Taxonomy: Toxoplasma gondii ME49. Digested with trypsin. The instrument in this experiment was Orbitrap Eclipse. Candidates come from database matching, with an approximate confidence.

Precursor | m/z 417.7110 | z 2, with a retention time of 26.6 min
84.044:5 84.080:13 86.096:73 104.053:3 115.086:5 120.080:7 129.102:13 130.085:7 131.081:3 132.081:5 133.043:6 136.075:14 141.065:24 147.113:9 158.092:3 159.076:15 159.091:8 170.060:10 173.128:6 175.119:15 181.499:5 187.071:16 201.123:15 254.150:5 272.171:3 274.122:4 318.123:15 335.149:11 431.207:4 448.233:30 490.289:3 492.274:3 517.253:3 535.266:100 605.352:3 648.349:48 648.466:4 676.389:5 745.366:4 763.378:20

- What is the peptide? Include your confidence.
  ADLSLC(cam)R
Conf.: very strong

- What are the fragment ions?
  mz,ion
175.119,y1
335.149,y2
448.233,y3
535.266,y4
648.349,y5
763.378,y6
187.071,b2
158.092,y1-NH3
318.123,y2-NH3
431.207,y3-NH3
517.253,y4-H2O
745.366,y6-H2O
159.076,a2
173.128,internal-LS-CO
201.123,internal-LS
274.122,internal-LC(cam)
86.096,imm(L/I)
133.043,imm(C(cam))

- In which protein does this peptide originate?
  Helicase associated domain (Ha2) protein (TGME49_318440, A0A125YMN8), residues 1820 to 1826.

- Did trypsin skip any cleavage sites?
  None.

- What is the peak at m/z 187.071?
  Assignment for m/z 187.071: b2, i.e. the first 2 residues (AD), charge 1+.